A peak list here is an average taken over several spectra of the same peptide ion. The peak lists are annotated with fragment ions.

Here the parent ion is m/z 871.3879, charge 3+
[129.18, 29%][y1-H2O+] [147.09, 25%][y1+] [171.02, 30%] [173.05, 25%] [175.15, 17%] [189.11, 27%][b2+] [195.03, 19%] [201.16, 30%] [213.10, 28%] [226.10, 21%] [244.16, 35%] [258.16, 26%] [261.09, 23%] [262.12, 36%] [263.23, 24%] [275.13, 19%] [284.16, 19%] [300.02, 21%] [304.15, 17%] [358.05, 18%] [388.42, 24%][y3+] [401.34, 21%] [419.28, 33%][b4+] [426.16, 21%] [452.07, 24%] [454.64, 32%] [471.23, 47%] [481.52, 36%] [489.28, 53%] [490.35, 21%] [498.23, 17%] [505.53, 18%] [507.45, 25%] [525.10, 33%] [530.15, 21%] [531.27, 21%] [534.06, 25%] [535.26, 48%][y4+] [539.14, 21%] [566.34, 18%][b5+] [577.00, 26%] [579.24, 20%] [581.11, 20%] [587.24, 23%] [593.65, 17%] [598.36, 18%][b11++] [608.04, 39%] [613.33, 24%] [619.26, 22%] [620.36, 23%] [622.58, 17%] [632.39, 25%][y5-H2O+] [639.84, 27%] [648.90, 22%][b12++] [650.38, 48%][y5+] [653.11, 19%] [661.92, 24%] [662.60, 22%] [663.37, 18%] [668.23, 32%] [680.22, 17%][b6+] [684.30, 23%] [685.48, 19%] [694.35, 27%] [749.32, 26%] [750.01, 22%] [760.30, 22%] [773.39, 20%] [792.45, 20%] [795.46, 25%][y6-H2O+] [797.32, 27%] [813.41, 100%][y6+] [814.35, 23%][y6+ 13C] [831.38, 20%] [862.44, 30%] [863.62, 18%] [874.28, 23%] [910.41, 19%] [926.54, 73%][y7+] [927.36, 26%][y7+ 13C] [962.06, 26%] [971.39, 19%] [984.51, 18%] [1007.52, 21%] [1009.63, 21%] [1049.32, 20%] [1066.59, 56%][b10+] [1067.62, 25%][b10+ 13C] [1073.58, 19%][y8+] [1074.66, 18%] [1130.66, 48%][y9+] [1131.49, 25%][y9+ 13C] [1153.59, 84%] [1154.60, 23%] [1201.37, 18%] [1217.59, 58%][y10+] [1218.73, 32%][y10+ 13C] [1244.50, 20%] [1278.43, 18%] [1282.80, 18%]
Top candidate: STETM[+15.9949]NNNSAETVSGFLYDM[+15.9949]LQK (very high, 99%)
Formula: C108H170N28O43S2; Theoretical neutral mass: 2611.1418 Da; Bond coverage: 16 of 22

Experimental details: Biological source: Zea mays. Note that fragmentation was by HCD. Fragment m/z values are accurate only to about 0.5.